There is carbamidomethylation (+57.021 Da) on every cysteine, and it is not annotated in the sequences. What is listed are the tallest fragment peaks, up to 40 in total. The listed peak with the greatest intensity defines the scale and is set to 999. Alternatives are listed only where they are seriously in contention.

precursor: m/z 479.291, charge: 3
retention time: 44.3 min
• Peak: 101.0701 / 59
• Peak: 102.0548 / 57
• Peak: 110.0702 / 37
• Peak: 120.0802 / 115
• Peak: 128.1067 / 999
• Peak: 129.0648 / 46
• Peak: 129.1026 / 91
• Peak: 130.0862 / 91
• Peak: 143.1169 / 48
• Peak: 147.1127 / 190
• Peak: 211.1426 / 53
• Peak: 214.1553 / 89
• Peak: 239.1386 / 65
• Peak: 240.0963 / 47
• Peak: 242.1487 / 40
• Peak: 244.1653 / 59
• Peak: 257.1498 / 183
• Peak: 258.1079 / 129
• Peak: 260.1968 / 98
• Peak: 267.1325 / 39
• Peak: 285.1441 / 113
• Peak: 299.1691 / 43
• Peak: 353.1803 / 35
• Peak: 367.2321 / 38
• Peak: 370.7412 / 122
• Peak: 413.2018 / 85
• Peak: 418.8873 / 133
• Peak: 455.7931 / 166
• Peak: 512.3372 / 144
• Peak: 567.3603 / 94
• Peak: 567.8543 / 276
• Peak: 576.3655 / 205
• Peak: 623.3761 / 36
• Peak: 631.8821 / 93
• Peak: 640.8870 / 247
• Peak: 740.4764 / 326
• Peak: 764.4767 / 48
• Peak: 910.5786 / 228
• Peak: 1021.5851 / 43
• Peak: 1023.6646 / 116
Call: [Acetyl]-LEQLGIPRQVLK (almost certain)
PTMs: acetylation on the N-terminus
Peak assignments: y(1) at 147.1127, y(2) at 260.1968, y(4)++ at 244.1653, y(6) at 740.4764, y(6)++ at 370.7412, y(8) at 910.5786, y(8)++ at 455.7931, y(9) at 1023.6646, y(9)++ at 512.3372, y(10)++ at 576.3655, y(11)++ at 640.8870, b(2) at 285.1441, b(3) at 413.2018, y(1)-H2O at 129.1026, y(1)-NH3 at 130.0862, y(10)-NH3++ at 567.8543, y(11)-H2O++ at 631.8821, b(2)-H2O at 267.1325, a(1) at 128.1067, a(2) at 257.1498, internal-IP at 211.1426, internal-QL-CO at 214.1553, internal-EQ-H2O at 240.0963, internal-QL at 242.1487, internal-EQ at 258.1079, internal-QLG at 299.1691, Q immonium at 101.0701, E immonium at 102.0548

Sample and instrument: The sample was sourced from Homo sapiens. Proteins were subjected to digestion with trypsin. The data were collected using HCD fragmentation.